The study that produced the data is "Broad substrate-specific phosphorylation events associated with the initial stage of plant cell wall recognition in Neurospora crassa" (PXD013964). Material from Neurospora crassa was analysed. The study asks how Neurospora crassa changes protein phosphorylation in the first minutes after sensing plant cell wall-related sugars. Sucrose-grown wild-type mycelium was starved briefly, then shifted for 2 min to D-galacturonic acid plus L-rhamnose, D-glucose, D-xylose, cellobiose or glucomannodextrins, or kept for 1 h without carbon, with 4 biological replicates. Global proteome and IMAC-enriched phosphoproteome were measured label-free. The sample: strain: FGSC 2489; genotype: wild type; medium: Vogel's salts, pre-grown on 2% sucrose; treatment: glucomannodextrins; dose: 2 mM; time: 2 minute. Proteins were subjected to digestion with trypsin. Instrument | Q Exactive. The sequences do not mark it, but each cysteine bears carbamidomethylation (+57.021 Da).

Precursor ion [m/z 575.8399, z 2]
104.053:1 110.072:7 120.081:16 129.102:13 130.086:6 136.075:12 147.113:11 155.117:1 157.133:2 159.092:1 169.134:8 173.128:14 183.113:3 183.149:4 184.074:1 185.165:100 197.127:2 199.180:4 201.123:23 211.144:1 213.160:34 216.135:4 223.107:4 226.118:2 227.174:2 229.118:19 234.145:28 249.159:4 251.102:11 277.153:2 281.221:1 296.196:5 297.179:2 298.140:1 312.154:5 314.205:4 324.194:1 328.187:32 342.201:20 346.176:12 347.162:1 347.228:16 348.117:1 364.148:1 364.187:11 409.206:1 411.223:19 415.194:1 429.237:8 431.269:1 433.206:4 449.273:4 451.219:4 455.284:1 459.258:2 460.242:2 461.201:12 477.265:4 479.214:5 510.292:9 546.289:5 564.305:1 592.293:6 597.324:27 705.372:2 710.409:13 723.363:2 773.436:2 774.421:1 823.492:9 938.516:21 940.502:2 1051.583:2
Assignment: VLDLISYISK
Estimated probability: 0.99
Other contenders: none found
PTMs: none; Chemical formula: C54H91N11O16; Mass error: +0.6 ppm; Explained intensity: 78%; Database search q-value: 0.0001
Annotation: 147.113 [y1], 234.145 [y2], 347.228 [y3], 510.292 [y4], 597.324 [y5], 710.409 [y6], 823.492 [y7], 938.516 [y8], 213.160 [b2], 328.187 [b3], 129.102 [y1-H2O], 130.086 [y1-NH3], 216.135 [y2-H2O], 185.165 [a2], 173.128 [int IS-CO], 183.113 [int IS-H2O], 199.180 [int LI-CO], 201.123 [int IS], 223.107 [int SY-CO], 227.174 [int LI], 229.118 [int LD], 249.159 [int YI-CO], 251.102 [int SY], 277.153 [int YI], 296.196 [int LIS-H2O], 314.205 [int LIS], 342.201 [int LDL], 346.176 [int ISY-H2O], 364.187 [int ISY], 429.237 [int DLIS], 451.219 [int SYIS], 455.284 [int LDLI], 136.075 [imm Y]